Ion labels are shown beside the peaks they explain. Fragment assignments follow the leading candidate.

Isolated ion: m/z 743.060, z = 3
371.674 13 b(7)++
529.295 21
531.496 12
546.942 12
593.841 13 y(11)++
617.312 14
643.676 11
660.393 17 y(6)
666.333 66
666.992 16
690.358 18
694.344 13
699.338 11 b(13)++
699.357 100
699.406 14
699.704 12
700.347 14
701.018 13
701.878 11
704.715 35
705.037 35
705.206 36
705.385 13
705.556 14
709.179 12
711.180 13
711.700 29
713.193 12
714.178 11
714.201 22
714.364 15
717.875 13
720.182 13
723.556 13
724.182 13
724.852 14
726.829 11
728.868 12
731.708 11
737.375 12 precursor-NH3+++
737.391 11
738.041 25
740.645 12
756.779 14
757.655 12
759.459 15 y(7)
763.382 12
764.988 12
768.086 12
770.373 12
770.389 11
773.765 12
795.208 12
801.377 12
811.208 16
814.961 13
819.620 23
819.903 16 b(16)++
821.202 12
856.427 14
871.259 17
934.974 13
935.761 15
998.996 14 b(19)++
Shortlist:
1. (ac)-ADAEKNAVAEKNNAVATKEVL, 0.90
PTMs: acetylation on the N-terminus; Elemental formula: C94H159N27O35; Matched intensity: 10%; Cleavages seen: 7 of 20; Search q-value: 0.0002; From protein: Outer kinetochore KNL1 complex subunit ZWINT (Zwint, Q9CQU5); Observed mass: 2226.158 Da; Residues the ladder does not order: A1-A7, V8-E10, K11-N13, T17-E19, V20-L21

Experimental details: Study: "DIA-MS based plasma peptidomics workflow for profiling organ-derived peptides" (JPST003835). Species sampled: Mus musculus. Conditions of this sample: material: cerebellum; extract: endogenous peptide extract. Measurement was carried out with no protease digestion. These spectra were measured on timsTOF HT.